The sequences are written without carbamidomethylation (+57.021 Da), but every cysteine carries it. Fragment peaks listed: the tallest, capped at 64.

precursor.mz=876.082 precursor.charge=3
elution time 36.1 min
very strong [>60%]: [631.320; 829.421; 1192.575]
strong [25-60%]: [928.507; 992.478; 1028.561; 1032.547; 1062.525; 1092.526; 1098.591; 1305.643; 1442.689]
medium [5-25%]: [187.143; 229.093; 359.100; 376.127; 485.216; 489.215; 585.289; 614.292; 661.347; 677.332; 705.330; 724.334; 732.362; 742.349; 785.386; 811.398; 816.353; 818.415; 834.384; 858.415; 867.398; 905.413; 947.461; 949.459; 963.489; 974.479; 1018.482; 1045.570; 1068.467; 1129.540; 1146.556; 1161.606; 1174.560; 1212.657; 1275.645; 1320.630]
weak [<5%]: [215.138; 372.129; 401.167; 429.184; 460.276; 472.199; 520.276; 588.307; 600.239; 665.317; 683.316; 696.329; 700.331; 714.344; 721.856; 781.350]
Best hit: NNM[Oxidation]LQLYYQHIEAYPTPCNLK
Conf.: very strong, 99%
Close rivals: none
Matched intensity: 48%; Bond coverage: 10 of 20; Neutral mass: 2625.224 Da; Order not shown by the fragments: Q5-Q9, E12-A13, P17-K21
Ion assignments: 631.320 -> y5 | 732.362 -> y6 | 829.421 -> y7 | 992.478 -> y8 | 1192.575 -> y10 | 1305.643 -> y11 | 1442.689 -> y12 | 721.856 -> y12²⁺ | 229.093 -> b2 | 376.127 -> b3 | 489.215 -> b4 | 614.292 -> y5-NH3 | 811.398 -> y7-H2O | 974.479 -> y8-H2O | 1174.560 -> y10-H2O | 858.415 -> y14-H2O²⁺ | 359.100 -> b3-NH3 | 600.239 -> b5-NH3 | 372.129 -> int PCN | 429.184 -> int YQH | 485.216 -> int PCNL | 683.316 -> int PTPCNL

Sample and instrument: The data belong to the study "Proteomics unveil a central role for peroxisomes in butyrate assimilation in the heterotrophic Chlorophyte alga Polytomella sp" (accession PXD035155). Biological source: Polytomella sp. SAG 198.80. Sample conditions: strain: SAG 198.80; material: cells; medium: HBP medium with butyrate (1 gC/L); time: exponential growth phase. Cleavage enzyme: trypsin. MS instrument: Q Exactive HF.